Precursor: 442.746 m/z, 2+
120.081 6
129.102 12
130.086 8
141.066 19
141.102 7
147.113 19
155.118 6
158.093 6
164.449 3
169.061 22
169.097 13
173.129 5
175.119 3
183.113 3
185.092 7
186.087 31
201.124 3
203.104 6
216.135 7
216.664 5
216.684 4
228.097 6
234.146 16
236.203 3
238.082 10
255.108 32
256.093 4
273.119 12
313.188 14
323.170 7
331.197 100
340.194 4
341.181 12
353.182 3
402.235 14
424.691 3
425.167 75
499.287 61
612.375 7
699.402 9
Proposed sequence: ANSLPAPSK - 99%
Elemental formula: C38H65N11O13
Theoretical neutral mass: 883.4763 Da
Share of listed intensity explained: 71%
Peak identities: 147.113: y1, 234.146: y2, 331.197: y3, 402.235: y4, 499.287: y5, 612.375: y6, 699.402: y7, 186.087: b2, 273.119: b3, 129.102: y1-H2O, 130.086: y1-NH3, 216.135: y2-H2O, 313.188: y3-H2O, 169.061: b2-NH3, 255.108: b3-H2O, 256.093: b3-NH3, 158.093: a2, 141.102: int(PA-CO), 169.097: int(PA), 173.129: int(SL-CO), 183.113: int(SL-H2O), 185.092: int(PS), 201.124: int(SL), 353.182: int(PAPS)

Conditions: Sampled organism(s): Aspergillus fumigatus CEA10. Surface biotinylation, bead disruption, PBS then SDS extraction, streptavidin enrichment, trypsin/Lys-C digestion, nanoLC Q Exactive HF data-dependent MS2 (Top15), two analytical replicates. Sample details: strain: CEA10; extract: SDS buffer extract. Proteins were proteolysed with trypsin. Data were collected on Q Exactive HF.